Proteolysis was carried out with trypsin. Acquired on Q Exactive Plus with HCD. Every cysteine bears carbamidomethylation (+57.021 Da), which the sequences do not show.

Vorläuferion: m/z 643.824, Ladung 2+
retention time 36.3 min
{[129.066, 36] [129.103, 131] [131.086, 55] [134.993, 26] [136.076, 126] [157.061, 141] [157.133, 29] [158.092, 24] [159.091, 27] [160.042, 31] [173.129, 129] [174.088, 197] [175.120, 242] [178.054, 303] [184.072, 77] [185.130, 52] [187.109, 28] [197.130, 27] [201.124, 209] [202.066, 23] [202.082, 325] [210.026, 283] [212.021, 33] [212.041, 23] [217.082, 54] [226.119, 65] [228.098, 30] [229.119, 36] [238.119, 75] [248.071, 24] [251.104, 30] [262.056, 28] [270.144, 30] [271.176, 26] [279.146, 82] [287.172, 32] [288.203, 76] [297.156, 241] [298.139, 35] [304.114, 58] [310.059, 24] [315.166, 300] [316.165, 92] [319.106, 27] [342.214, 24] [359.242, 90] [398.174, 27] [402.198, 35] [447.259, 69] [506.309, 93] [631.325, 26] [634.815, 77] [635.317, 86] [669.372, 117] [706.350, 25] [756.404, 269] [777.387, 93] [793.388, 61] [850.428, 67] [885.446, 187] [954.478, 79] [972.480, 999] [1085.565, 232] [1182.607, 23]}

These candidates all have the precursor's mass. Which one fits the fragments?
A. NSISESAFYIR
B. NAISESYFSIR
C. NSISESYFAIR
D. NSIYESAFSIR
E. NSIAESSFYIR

C
Ion matches (b and y): 10 for A, 2 for B, 12 for C, 6 for D and 6 for E.

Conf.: 0.99
What each peak is:
ion	m/z
y8	972.480
b2	202.082
b3	315.166
y6	756.404
y1	175.120
b3-H2O	297.156
y9	1085.565
int SI	201.124
a2	174.088
y7	885.446
int SI-CO	173.129
imm. Y	136.076
y5	669.372
y4	506.309
y3	359.242
precursor-H2O^2+ iso1	635.317
b2-H2O	184.072
precursor-H2O^2+	634.815
y2	288.203
int SES	304.114
int SE	217.082
int AI	185.130
b3-NH3	298.139
b4	402.198
a3	287.172
int SY	251.104
int AI-CO	157.133
int SYF	398.174
y2-NH3	271.176
y1-NH3	158.092
y3-NH3	342.214